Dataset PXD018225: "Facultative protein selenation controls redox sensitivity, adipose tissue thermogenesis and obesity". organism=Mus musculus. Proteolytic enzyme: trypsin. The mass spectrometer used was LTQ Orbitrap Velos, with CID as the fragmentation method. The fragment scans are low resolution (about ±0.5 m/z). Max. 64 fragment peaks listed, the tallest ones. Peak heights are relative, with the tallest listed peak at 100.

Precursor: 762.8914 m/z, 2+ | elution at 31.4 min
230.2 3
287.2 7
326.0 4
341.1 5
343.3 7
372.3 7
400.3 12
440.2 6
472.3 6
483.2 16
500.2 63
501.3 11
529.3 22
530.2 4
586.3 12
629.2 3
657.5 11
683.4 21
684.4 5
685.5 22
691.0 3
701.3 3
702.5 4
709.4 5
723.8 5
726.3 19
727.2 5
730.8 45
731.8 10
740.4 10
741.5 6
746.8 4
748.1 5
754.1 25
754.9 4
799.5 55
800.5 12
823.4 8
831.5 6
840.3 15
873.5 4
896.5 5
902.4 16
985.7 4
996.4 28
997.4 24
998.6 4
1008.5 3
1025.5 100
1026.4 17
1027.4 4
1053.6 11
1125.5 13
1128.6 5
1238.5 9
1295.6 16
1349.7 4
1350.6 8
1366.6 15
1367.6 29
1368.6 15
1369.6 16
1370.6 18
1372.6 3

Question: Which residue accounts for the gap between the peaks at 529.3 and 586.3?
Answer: The gap amounts to 57.0; the matching residue is glycine (G) at residue mass 57.0.

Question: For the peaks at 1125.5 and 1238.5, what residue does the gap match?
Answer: A gap of 113.0 fits leucine or isoleucine (L/I), residue mass 113.1.

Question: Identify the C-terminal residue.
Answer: R, arginine.

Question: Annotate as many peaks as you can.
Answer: y3 500.2, y4 629.2, y5 726.3, y6 840.3, y8 996.4, y9 1125.5, y10 1238.5, b1 287.2, b2 400.3, b3 529.3, b4 586.3, b5 685.5, b6 799.5, b7 896.5, b8 1025.5, b10 1350.6, y3-NH3 483.2, y5-NH3 709.4, y6-NH3 823.4, b8-NH3 1008.5, a2 372.3, precursor-H2O²⁺ 754.1, b3 isotope 530.2, y5 isotope 727.2, b6 isotope 800.5, b8 isotope 1026.4

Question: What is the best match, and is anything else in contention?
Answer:
#1 (+229.16)-GIEGVNPEPC(+125.05)R (confidence 99%)

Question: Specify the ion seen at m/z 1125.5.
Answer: The ion y9 gives the peak at m/z 1125.5; it corresponds to the last 9 residues (EGVNPEPCR), charge 1+.

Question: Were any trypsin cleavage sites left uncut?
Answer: None were missed.

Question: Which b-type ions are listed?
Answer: b1, b2, b3, b4, b5, b6, b7, b8 and b10.